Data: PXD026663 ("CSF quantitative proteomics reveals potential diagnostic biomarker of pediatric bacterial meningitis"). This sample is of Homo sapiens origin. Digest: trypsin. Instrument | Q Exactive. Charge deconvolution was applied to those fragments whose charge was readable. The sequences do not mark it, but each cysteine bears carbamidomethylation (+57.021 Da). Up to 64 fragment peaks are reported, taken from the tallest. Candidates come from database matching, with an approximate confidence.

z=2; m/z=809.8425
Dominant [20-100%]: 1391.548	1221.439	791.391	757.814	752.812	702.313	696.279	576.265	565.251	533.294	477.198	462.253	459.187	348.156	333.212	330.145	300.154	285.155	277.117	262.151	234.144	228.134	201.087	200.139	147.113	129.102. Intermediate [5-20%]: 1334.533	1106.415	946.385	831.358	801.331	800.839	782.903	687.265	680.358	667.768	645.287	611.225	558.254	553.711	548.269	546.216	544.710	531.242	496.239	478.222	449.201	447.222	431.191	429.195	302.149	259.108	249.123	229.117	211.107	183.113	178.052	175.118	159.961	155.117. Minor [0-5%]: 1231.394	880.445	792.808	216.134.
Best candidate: NLGLDCDEHSSESR
Probability correct: 99%
Modifications: only the fixed ones | Theoretical neutral mass: 1617.6689 Da | Precursor mass error: +0.9 ppm | Intensity explained: 39% | Species: Homo sapiens | Order not fixed by the main ion series: S11-E12
What each peak is: 200.139 = a2 | 228.134 = b2 | 696.279 = y12^2 | 1391.548 = y12 | 262.151 = y2 | 1221.439 = y10 | 752.812 = y13^2 | 702.313 = y6 | 565.251 = y5 | 285.155 = b3 | 1106.415 = y9 | 478.222 = y4 | 831.358 = y7 | 611.225 = y10^2 | 946.385 = y8 | 1334.533 = y11 | 801.331 = precursor-17^2 | 175.118 = y1 | 800.839 = precursor-18^2 | 553.711 = y9^2 | 667.768 = y11^2 | 211.107 = b2-17 | 496.239 = b5-17 | 544.710 = y9-18^2 | 687.265 = y12-18^2